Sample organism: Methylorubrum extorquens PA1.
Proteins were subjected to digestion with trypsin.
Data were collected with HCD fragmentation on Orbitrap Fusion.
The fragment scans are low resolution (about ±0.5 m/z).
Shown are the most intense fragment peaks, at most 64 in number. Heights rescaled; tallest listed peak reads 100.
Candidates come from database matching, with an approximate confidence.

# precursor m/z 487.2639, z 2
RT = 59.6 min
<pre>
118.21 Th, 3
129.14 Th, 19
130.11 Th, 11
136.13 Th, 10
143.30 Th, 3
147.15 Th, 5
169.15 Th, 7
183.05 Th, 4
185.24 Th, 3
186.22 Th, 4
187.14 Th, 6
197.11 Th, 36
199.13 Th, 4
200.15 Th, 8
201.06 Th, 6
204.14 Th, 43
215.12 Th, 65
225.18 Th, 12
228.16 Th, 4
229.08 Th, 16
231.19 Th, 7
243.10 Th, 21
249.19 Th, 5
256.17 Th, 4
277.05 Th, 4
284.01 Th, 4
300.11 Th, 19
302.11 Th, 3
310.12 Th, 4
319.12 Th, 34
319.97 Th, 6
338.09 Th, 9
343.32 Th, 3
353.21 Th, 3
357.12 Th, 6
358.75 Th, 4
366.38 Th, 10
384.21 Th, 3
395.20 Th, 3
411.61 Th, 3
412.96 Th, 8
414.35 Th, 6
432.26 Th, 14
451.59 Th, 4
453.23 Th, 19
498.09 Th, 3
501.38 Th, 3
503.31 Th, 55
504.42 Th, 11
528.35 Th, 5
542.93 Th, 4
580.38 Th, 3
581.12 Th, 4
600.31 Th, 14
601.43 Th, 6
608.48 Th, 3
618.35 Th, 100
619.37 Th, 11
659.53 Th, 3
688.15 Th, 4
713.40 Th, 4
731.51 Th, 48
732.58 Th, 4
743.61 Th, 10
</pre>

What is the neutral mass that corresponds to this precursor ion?
Applying (m/z − 1.00728) × 2 yields 972.513 Da.

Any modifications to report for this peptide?
No, there is none to report.

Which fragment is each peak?
618.35 = y6; 215.12 = a2; 503.31 = y5; 731.51 = y7; 204.14 = y2; 319.12 = y3; 243.10 = b2; 453.23 = b4-H2O; 129.14 = y1-H2O; 432.26 = y4; 600.31 = y6-H2O; 225.18 = b2-H2O; 504.42 = y5 M+1; 619.37 = y6 M+1; 366.38 = y7^2+; 338.09 = b3-H2O; 187.14 = y2-NH3; 601.43 = y6-H2O M+1; 147.15 = y1; 186.22 = y2-H2O; 713.40 = y7-H2O; 732.58 = y7 M+1; 302.11 = y3-NH3

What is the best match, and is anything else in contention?
ELLDALDGK
Confidence in the match: confident

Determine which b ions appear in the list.
b2.

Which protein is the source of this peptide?
Trigger factor (tig, A9W5F4), residues 299 to 307.

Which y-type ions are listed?
y1, y2, y3, y4, y5, y6 and y7.

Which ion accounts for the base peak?
The ion y6 gives the peak at m/z 618.35; it corresponds to the last 6 residues (DALDGK), charge 1+.